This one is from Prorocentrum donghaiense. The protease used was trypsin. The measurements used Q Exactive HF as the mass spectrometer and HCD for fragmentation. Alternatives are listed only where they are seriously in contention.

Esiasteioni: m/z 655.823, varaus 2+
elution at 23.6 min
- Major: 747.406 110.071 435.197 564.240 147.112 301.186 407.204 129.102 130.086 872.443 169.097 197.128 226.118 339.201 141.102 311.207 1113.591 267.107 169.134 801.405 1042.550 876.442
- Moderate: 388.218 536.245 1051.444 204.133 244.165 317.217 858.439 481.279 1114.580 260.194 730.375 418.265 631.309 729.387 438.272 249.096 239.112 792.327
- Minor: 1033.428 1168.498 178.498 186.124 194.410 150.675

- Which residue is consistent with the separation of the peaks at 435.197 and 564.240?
  Observed 129.043, residue mass 129.043, matched to glutamate (E).

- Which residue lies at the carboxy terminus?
  Lysine, i.e. K.

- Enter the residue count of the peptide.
  12 amino acid residues.

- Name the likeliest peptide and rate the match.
  [-17.0265]-QSVHEPMTTGLK (0.99)

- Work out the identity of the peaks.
  147.112 [y1], 260.194 [y2], 317.217 [y3], 418.265 [y4], 747.406 [y7], 876.442 [y8], 435.197 [b4], 564.240 [b5], 792.327 [b7], 1051.444 [b10], 129.102 [y1-H2O], 130.086 [y1-NH3], 729.387 [y7-H2O], 730.375 [y7-NH3], 858.439 [y8-H2O], 1033.428 [b10-H2O], 407.204 [a4], 536.245 [a5], 239.112 [int HE-CO], 249.096 [int HE-H2O], 267.107 [int HE], 110.071 [Imm-H]

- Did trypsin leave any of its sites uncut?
  None present.